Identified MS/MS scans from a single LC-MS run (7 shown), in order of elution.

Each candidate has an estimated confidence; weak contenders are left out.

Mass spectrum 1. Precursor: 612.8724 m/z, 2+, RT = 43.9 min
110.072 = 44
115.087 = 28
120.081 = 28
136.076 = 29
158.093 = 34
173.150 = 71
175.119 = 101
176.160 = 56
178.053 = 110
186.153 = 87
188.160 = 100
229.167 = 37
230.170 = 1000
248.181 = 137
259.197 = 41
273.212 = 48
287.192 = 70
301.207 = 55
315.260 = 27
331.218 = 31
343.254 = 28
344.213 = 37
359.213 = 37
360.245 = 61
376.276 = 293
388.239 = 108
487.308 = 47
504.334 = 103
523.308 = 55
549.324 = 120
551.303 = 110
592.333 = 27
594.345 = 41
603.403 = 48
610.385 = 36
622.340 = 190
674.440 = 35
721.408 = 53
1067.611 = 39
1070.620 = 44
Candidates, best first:
1. [+229.1629]-GTYAVQK[+229.1629] (prob. 0.99)
Assigned peaks:
110.072 = 44 "none"
115.087 = 28 "none"
120.081 = 28 "none"
136.076 = 29 "imm(Y)"
158.093 = 34 "none"
173.150 = 71 "none"
175.119 = 101 "none"
176.160 = 56 "none"
178.053 = 110 "none"
186.153 = 87 "none"
188.160 = 100 "none"
229.167 = 37 "none"
230.170 = 1000 "intact tag"
248.181 = 137 "none"
259.197 = 41 "a1"
273.212 = 48 "none"
287.192 = 70 "b1"
301.207 = 55 "none"
315.260 = 27 "none"
331.218 = 31 "none"
343.254 = 28 "none"
344.213 = 37 "none"
359.213 = 37 "none"
360.245 = 61 "a2"
376.276 = 293 "y1"
388.239 = 108 "b2"
487.308 = 47 "y2-NH3"
504.334 = 103 "y2"
523.308 = 55 "a3"
549.324 = 120 "none"
551.303 = 110 "b3"
592.333 = 27 "none"
594.345 = 41 "a4"
603.403 = 48 "y3"
610.385 = 36 "none"
622.340 = 190 "b4"
674.440 = 35 "y4"
721.408 = 53 "b5"
1067.611 = 39 "none"
1070.620 = 44 "none"

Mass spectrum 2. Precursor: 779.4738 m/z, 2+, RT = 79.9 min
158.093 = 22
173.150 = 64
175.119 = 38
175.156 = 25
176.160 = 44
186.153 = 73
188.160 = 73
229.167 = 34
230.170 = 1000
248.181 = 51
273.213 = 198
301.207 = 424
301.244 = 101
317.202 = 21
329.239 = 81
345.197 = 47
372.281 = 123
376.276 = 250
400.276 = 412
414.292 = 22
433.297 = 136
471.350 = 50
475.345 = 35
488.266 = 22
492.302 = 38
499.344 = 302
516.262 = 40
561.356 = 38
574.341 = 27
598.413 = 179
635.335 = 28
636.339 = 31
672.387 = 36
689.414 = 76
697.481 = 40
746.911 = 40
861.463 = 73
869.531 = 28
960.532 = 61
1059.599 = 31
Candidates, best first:
1. [+229.1629]-AVVVVGDQQGK[+229.1629] (prob. 0.99)
Assigned peaks:
158.093 = 22 "none"
173.150 = 64 "none"
175.119 = 38 "none"
175.156 = 25 "none"
176.160 = 44 "none"
186.153 = 73 "none"
188.160 = 73 "none"
229.167 = 34 "none"
230.170 = 1000 "intact tag"
248.181 = 51 "none"
273.213 = 198 "a1"
301.207 = 424 "b1"
301.244 = 101 "none"
317.202 = 21 "none"
329.239 = 81 "none"
345.197 = 47 "none"
372.281 = 123 "a2"
376.276 = 250 "y1"
400.276 = 412 "b2"
414.292 = 22 "none"
433.297 = 136 "y2"
471.350 = 50 "a3"
475.345 = 35 "none"
488.266 = 22 "none"
492.302 = 38 "none"
499.344 = 302 "b3"
516.262 = 40 "none"
561.356 = 38 "y3"
574.341 = 27 "none"
598.413 = 179 "b4"
635.335 = 28 "none"
636.339 = 31 "none"
672.387 = 36 "y4-NH3"
689.414 = 76 "y4"
697.481 = 40 "b5"
746.911 = 40 "none"
861.463 = 73 "y6"
869.531 = 28 "b7"
960.532 = 61 "y7"
1059.599 = 31 "y8"

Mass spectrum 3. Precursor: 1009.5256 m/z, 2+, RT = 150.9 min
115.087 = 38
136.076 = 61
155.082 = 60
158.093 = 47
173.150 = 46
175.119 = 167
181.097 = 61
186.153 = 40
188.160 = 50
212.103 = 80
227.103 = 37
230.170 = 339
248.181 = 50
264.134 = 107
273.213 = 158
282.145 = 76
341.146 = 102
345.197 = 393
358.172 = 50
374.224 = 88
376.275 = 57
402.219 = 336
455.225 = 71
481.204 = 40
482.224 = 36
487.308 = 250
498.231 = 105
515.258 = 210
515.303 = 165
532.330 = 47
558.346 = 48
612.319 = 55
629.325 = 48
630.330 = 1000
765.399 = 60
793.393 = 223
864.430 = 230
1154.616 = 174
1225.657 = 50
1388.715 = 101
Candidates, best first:
1. [+229.1629]-DGIDYAPTTVQLPGGER (prob. 0.99)
Assigned peaks:
115.087 = 38 "none"
136.076 = 61 "imm(Y)"
155.082 = 60 "int(PG)"
158.093 = 47 "y1-NH3"
173.150 = 46 "none"
175.119 = 167 "y1"
181.097 = 61 "none"
186.153 = 40 "none"
188.160 = 50 "none"
212.103 = 80 "int(PGG)"
227.103 = 37 "none"
230.170 = 339 "intact tag"
248.181 = 50 "none"
264.134 = 107 "none"
273.213 = 158 "none"
282.145 = 76 "none"
341.146 = 102 "int(PGGE)"
345.197 = 393 "b1"
358.172 = 50 "none"
374.224 = 88 "a2"
376.275 = 57 "none"
402.219 = 336 "b2"
455.225 = 71 "none"
481.204 = 40 "none"
482.224 = 36 "none"
487.308 = 250 "a3"
498.231 = 105 "y5-NH3"
515.258 = 210 "y5"
515.303 = 165 "b3"
532.330 = 47 "none"
558.346 = 48 "none"
612.319 = 55 "b4-H2O"
629.325 = 48 "none"
630.330 = 1000 "b4"
765.399 = 60 "a5"
793.393 = 223 "b5"
864.430 = 230 "b6"
1154.616 = 174 "y11"
1225.657 = 50 "y12"
1388.715 = 101 "y13"

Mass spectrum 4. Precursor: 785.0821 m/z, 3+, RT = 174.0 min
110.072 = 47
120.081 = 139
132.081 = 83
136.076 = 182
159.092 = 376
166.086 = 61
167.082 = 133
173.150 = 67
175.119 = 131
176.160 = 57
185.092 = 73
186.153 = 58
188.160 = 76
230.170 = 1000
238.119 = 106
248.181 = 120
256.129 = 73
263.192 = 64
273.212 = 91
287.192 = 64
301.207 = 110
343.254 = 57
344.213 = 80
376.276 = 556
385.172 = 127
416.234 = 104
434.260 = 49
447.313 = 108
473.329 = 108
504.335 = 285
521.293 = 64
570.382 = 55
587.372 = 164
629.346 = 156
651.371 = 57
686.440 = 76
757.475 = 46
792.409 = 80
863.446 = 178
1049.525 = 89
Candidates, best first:
1. [+229.1629]-ADVNYAWPSAEVAVM[+15.9949]GAK[+229.1629] (prob. 0.99)
Assigned peaks:
110.072 = 47 "none"
120.081 = 139 "none"
132.081 = 83 "none"
136.076 = 182 "imm(Y)"
159.092 = 376 "imm(W)"
166.086 = 61 "none"
167.082 = 133 "int(PS-H2O)"
173.150 = 67 "none"
175.119 = 131 "none"
176.160 = 57 "none"
185.092 = 73 "int(PS)"
186.153 = 58 "none"
188.160 = 76 "none"
230.170 = 1000 "intact tag"
238.119 = 106 "int(PSA-H2O)"
248.181 = 120 "none"
256.129 = 73 "int(PSA)"
263.192 = 64 "none"
273.212 = 91 "a1"
287.192 = 64 "none"
301.207 = 110 "b1"
343.254 = 57 "none"
344.213 = 80 "none"
376.276 = 556 "y1"
385.172 = 127 "int(PSAE)"
416.234 = 104 "b2"
434.260 = 49 "none"
447.313 = 108 "y2"
473.329 = 108 "none"
504.335 = 285 "y3"
521.293 = 64 "none"
570.382 = 55 "none"
587.372 = 164 "y4-CH4SO"
629.346 = 156 "b4"
651.371 = 57 "y4"
686.440 = 76 "y5-CH4SO"
757.475 = 46 "y6-CH4SO"
792.409 = 80 "b5"
863.446 = 178 "b6"
1049.525 = 89 "b7"

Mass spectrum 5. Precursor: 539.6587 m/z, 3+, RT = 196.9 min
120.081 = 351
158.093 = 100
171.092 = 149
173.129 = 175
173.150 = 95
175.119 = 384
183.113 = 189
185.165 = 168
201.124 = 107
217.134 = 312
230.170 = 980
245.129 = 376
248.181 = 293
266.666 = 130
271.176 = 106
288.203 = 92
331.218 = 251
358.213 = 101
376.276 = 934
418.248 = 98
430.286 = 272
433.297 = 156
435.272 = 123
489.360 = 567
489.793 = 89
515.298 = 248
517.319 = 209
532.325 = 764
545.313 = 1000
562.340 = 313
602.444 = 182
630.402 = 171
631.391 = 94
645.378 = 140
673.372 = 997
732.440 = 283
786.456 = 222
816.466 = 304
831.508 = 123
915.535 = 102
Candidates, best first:
1. [+229.1629]-TVDQIVTVPFIR (prob. 0.99)
Assigned peaks:
120.081 = 351 "imm(F)"
158.093 = 100 "y1-NH3"
171.092 = 149 "none"
173.129 = 175 "int(VT-CO)"
173.150 = 95 "none"
175.119 = 384 "y1"
183.113 = 189 "int(VT-H2O)"
185.165 = 168 "none"
201.124 = 107 "int(VT)"
217.134 = 312 "int(PF-CO)"
230.170 = 980 "intact tag"
245.129 = 376 "int(PF)"
248.181 = 293 "none"
266.666 = 130 "y4++"
271.176 = 106 "y2-NH3"
288.203 = 92 "y2"
331.218 = 251 "b1"
358.213 = 101 "y6-NH3++"
376.276 = 934 "none"
418.248 = 98 "y3-NH3"
430.286 = 272 "b2"
433.297 = 156 "none"
435.272 = 123 "y3"
489.360 = 567 "none"
489.793 = 89 "none"
515.298 = 248 "y4-NH3"
517.319 = 209 "a3"
532.325 = 764 "y4"
545.313 = 1000 "b3"
562.340 = 313 "none"
602.444 = 182 "none"
630.402 = 171 "none"
631.391 = 94 "y5"
645.378 = 140 "a4"
673.372 = 997 "b4"
732.440 = 283 "y6"
786.456 = 222 "b5"
816.466 = 304 "none"
831.508 = 123 "y7"
915.535 = 102 "none"

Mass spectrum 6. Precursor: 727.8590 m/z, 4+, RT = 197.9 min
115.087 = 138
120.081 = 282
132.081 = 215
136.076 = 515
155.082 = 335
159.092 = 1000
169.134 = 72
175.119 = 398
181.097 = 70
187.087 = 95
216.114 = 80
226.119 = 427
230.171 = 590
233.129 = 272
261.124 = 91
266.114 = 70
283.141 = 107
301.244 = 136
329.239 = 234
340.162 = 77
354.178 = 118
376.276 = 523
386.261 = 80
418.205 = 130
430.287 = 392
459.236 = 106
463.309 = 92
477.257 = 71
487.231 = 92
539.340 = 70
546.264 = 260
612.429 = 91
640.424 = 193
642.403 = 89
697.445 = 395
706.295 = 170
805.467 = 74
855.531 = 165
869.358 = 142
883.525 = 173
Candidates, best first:
1. [+229.1629]-VTPLGWPQGGFPGAQGPYYC[+57.0215]GAGADR (prob. 0.90)
Assigned peaks:
115.087 = 138 "none"
120.081 = 282 "imm(F)"
132.081 = 215 "none"
136.076 = 515 "imm(Y)"
155.082 = 335 "int(PG)"
159.092 = 1000 "imm(W)"
169.134 = 72 "none"
175.119 = 398 "y1"
181.097 = 70 "y3++"
187.087 = 95 "none"
216.114 = 80 "none"
226.119 = 427 "int(PQ)"
230.171 = 590 "intact tag"
233.129 = 272 "int(PY-CO)"
261.124 = 91 "int(PY)"
266.114 = 70 "none"
283.141 = 107 "int(PQG)"
301.244 = 136 "a1"
329.239 = 234 "b1"
340.162 = 77 "int(PQGG)"
354.178 = 118 "int(PGAQ)"
376.276 = 523 "none"
386.261 = 80 "none"
418.205 = 130 "y4"
430.287 = 392 "b2"
459.236 = 106 "none"
463.309 = 92 "none"
477.257 = 71 "none"
487.231 = 92 "int(PQGGF)"
539.340 = 70 "none"
546.264 = 260 "y6"
612.429 = 91 "a4"
640.424 = 193 "b4"
642.403 = 89 "none"
697.445 = 395 "b5"
706.295 = 170 "y7"
805.467 = 74 "none"
855.531 = 165 "a6"
869.358 = 142 "y8"
883.525 = 173 "b6"

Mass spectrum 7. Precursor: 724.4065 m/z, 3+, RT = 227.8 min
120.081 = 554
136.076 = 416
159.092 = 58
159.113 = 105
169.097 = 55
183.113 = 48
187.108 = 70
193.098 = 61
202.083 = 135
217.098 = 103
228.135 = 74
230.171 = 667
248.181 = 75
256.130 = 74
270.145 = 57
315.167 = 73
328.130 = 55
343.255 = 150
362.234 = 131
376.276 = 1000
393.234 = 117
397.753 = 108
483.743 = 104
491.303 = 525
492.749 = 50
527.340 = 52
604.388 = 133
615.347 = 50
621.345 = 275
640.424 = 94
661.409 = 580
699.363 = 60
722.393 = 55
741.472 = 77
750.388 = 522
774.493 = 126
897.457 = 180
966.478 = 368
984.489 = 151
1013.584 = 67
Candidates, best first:
1. [+229.1629]-YVEEFSVSNLLGIDK[+229.1629] (prob. 0.99)
Assigned peaks:
120.081 = 554 "imm(F)"
136.076 = 416 "imm(Y)"
159.092 = 58 "none"
159.113 = 105 "int(SV-CO)"
169.097 = 55 "int(SV-H2O)"
183.113 = 48 "none"
187.108 = 70 "int(SV)"
193.098 = 61 "none"
202.083 = 135 "int(SN)"
217.098 = 103 "none"
228.135 = 74 "int(NL)"
230.171 = 667 "intact tag"
248.181 = 75 "none"
256.130 = 74 "none"
270.145 = 57 "none"
315.167 = 73 "int(SNL)"
328.130 = 55 "none"
343.255 = 150 "none"
362.234 = 131 "none"
376.276 = 1000 "y1"
393.234 = 117 "b1"
397.753 = 108 "none"
483.743 = 104 "none"
491.303 = 525 "y2"
492.749 = 50 "none"
527.340 = 52 "none"
604.388 = 133 "y3"
615.347 = 50 "none"
621.345 = 275 "b3"
640.424 = 94 "none"
661.409 = 580 "y4"
699.363 = 60 "none"
722.393 = 55 "a4"
741.472 = 77 "none"
750.388 = 522 "b4"
774.493 = 126 "y5"
897.457 = 180 "b5"
966.478 = 368 "b6-H2O"
984.489 = 151 "b6"
1013.584 = 67 "none"

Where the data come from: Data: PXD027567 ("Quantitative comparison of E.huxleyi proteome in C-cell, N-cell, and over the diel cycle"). Material from Emiliania huxleyi was analysed. The peptides result from digestion with trypsin. Acquired on Q Exactive HF with HCD.